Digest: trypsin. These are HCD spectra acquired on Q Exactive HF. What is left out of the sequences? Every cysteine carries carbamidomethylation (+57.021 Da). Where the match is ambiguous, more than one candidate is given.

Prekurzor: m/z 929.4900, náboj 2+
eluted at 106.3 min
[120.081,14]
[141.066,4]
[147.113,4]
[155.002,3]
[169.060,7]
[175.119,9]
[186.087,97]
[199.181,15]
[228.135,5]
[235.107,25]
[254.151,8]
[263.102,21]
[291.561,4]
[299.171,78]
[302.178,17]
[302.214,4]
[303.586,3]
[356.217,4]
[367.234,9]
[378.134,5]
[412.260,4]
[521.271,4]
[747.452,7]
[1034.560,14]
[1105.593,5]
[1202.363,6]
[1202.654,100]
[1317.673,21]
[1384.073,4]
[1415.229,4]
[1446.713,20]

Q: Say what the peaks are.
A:
* 120.08 = immonium F
* 169.06 = b2-NH3
* 175.12 = y1
* 186.09 = b2
* 228.14 = internal NL
* 299.17 = b3
* 356.22 = internal LIE
* 412.26 = b4
* 747.45 = y6
* 1034.56 = y9
* 1105.59 = y10
* 1202.65 = y11
* 1317.67 = y12
* 1446.71 = y13

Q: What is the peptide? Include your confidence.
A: ANLIEDPASAELLQAFR
Assignment confidence: very strong

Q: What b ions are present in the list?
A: b2, b3 and b4.

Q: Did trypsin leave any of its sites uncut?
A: None were missed.

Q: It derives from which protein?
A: DUF4168 domain-containing protein (PHATRDRAFT_43124, B7FQQ3), residues 179 to 195.

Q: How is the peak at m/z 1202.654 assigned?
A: m/z 1202.654 corresponds to y11, i.e. the last 11 residues (PASAELLQAFR), charge 1+.